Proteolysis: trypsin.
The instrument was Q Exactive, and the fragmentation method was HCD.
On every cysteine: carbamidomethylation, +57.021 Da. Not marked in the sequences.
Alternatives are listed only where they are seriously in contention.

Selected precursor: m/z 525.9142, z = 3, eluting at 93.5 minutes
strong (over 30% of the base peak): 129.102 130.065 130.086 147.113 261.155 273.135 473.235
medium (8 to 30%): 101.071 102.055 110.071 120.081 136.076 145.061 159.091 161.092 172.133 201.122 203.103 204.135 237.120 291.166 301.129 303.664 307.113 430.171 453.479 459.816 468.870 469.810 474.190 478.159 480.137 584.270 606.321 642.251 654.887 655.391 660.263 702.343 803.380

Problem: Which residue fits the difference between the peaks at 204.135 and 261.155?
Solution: For a gap of 57.020, the match is glycine (G), with residue mass 57.021.

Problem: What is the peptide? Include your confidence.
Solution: NWETEITTQPDGGK
Confidence: 0.99

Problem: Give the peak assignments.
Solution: 101.071 Q immonium, 102.055 E immonium, 129.102 y1-H2O, 130.086 y1-NH3, 147.113 y1, 159.091 W immonium, 203.103 internal TT, 204.135 y2, 237.120 y5^2, 261.155 y3, 273.135 a2, 301.129 b2, 430.171 b3, 473.235 y5, 584.270 y6-NH3, 642.251 b5-H2O, 660.263 b5, 702.343 y7, 803.380 y8

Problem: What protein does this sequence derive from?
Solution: Tetranectin (Clec3b, P43025), residues 156 to 169.